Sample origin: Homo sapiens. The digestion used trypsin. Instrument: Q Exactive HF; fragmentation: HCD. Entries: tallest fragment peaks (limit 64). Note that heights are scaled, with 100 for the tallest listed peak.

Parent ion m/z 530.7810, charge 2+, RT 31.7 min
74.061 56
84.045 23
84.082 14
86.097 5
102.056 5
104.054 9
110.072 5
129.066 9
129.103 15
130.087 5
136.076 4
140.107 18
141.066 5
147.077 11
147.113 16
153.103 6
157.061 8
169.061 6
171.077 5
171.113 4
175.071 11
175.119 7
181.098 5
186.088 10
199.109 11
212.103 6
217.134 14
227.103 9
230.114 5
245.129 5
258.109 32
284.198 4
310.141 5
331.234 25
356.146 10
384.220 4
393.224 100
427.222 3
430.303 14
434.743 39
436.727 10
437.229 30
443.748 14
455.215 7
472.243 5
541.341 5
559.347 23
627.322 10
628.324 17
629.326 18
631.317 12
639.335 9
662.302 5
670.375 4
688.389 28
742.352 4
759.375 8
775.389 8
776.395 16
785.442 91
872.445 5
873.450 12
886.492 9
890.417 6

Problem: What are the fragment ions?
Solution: 147.11 y1 +K, 331.23 y2 +K[Propionyl], 430.30 y3 +V, 559.35 y4 +E, 688.39 y5 +E, 785.44 y6 +P, 393.22 y6++, 886.49 y7 +T, 443.75 y7++, 175.07 b2 +SS, 129.10 y1-H2O, 130.09 y1-NH3, 670.38 y5-H2O, 384.22 y6-H2O++, 434.74 y7-H2O++, 157.06 b2-H2O, 258.11 b3-H2O, 147.08 a2, 171.11 int(TP-CO), 181.10 int(TP-H2O), 199.11 int(TP), 227.10 int(PE), 284.20 int(VK[Propionyl]), 356.15 int(PEE), 455.22 int(PEEV), 639.34 int(PEEVK[Propionyl]), 74.06 imm(T), 84.05 imm(E-H2O), 84.08 imm(K-NH3), 102.06 imm(E)

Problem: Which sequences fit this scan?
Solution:
  SSTPEEVK[Propionyl]K (0.90)

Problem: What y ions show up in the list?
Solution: y1, y2, y3, y4, y5, y6 and y7.

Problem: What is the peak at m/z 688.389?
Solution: m/z 688.389 is identified as y5, representing the last 5 residues (EEVKK), charge 1+.

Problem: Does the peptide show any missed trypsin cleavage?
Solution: Missed cleavages: none.